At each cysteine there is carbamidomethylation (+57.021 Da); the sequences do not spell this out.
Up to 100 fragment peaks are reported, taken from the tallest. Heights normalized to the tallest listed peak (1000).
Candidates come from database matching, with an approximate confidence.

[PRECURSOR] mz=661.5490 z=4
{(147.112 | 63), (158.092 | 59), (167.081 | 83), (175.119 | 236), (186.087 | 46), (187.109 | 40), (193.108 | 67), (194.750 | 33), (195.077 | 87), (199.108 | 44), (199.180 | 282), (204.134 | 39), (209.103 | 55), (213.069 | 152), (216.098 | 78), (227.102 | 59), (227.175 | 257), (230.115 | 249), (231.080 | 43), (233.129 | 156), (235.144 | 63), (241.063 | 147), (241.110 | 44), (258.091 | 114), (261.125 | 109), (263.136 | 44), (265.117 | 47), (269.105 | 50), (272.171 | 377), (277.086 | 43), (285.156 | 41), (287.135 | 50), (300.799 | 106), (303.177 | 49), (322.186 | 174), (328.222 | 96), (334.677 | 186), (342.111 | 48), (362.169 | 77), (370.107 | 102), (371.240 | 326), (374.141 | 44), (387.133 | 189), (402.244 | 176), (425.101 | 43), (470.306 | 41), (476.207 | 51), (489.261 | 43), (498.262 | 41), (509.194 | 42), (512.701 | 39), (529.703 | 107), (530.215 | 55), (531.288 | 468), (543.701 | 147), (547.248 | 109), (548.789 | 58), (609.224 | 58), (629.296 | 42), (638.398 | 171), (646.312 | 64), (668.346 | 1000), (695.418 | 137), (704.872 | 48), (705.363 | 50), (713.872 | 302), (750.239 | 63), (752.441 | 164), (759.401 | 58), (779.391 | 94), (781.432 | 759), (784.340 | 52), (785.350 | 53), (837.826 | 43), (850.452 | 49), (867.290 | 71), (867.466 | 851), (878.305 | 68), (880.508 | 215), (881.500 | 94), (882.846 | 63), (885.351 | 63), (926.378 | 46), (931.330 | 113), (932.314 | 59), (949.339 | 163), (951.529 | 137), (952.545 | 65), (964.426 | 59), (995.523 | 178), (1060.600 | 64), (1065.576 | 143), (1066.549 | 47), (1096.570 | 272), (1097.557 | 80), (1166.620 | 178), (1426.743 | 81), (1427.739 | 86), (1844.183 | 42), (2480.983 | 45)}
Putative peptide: CPEM(+15.99)TDQAHMPYTNAVIHEVQR - very high, 99%
Precursor mass error: -0.3 ppm | Explained intensity: 50% | Cleavages seen: 17 of 21 | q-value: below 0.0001 | Neutral mass: 2642.167 Da
Assignments: y1-17 (158.092), y1 (175.119), NA internal (186.087), PE-28 internal (199.108), AH internal (209.103), TN internal (216.098), PE internal (227.102), PY-28 internal (233.129), HM-28 internal (241.110), b2 (258.091), PY internal (261.125), YT internal (265.117), HM internal (269.105), EM(+15.99) internal (277.086), NAV internal (285.156), TNA internal (287.135), y2 (303.177), y5^2+ (334.677), PYT internal (362.169), b3 (387.133), y3 (402.244), y4 (531.288), b9^2+ (543.701), PYTNA internal (547.248), b10^2+ (609.224), y5 (668.346), y12-18^2+ (704.872), y12-17^2+ (705.363), y12^2+ (713.872), b6 (750.239), y13^2+ (779.391), y6 (781.432), b14-18^2+ (837.826), b7 (878.305), y7 (880.508), b8-18 (931.330), b8-17 (932.314), b8 (949.339), y8 (951.529), y9 (1065.576), y10 (1166.620), y12 (1426.743), y12 13C (1427.739)
Another precursor seems to contribute: LLTQDGGPAVVPR (2+, m/z 661.87): b2 (227.175), y2 (272.171), b3 (328.222), y3 (371.240), y4 (470.306), y6 (638.398), y7 (695.418), y8 (752.441), y9 (867.466), y10 (995.523), y11 (1096.570)

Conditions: Species sampled: Rattus norvegicus. Sample details: strain: Sprague-Dawley; material: liver; treatment: none (standard diet alone); dose: 0 mg/kg body weight; medium: standard diet; time: 12 weeks. Peptides were generated by digestion with trypsin. MS2 spectra: HCD, acquired on Q Exactive.